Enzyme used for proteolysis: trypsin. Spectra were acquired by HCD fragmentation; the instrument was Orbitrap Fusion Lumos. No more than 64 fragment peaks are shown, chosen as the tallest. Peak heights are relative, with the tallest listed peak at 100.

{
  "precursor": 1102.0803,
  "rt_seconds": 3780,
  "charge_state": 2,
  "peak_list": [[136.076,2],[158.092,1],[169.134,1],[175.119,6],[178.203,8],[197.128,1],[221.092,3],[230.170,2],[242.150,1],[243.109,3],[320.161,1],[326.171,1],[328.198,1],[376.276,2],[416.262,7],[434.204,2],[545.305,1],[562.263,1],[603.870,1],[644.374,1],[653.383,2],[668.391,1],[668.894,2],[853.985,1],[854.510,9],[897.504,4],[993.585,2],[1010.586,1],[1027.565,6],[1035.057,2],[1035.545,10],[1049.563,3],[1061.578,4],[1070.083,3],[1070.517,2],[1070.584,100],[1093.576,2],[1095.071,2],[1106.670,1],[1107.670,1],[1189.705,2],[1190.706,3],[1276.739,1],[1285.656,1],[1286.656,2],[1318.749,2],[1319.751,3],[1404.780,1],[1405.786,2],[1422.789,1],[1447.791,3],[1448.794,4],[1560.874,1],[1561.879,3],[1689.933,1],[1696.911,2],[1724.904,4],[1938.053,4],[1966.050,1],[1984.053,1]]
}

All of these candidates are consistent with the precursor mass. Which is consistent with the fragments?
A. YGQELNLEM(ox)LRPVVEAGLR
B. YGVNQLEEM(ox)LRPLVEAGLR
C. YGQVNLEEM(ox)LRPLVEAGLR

Candidate B, YGVNQLEEM(ox)LRPLVEAGLR. b and y ions matched in the spectrum: 5 for A, 9 for B and 7 for C.

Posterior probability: 0.99
Peak identities: Imm-Y = 136.076, y1-NH3 = 158.092, y1 = 175.119, b2 = 221.092, b3 = 320.161, y3-NH3 = 328.198, y4 = 416.262, b4 = 434.204, y5 = 545.305, b5 = 562.263, y6 = 644.374, y8 = 854.510, y9-NH3 = 993.585, precursor-CH4SO++ = 1070.083, precursor-NH3++ = 1093.576, y10-NH3 = 1106.670, y10-NH3 isotope = 1107.670, b11-CH4SO = 1285.656, y17-NH3 = 1966.050